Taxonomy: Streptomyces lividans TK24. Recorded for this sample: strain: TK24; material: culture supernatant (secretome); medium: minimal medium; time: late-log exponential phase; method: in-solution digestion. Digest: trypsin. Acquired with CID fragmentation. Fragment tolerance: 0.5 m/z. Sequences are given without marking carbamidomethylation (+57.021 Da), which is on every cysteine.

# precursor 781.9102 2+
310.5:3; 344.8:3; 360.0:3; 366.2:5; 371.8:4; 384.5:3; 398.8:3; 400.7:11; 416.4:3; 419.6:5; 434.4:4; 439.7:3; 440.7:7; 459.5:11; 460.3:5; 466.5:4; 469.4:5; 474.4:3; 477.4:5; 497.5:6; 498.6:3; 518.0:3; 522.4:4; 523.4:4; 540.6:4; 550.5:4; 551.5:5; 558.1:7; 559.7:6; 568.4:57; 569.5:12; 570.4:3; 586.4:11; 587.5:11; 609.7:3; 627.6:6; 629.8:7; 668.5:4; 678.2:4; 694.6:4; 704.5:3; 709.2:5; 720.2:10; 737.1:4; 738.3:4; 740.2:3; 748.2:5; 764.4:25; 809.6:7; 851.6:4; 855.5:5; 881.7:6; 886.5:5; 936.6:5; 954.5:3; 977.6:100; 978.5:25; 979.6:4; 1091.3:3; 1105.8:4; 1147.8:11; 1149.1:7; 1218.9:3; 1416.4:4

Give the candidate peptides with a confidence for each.
* GASEAGIPATVLDAYK (confidence 0.99)

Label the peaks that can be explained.
809.6 y_7, 977.6 y_9, 1147.8 y_11, 416.4 b_5, 586.4 b_7, 855.5 b_10, 954.5 b_11, 568.4 b_7-H2O, 936.6 b_11-H2O, 569.5 b_7-H2O M+1, 978.5 y_9 M+1

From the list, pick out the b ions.
b5, b7, b10 and b11.

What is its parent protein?
Secreted protein (SLIV_27710, A0ABN4E061), residues 88 to 103.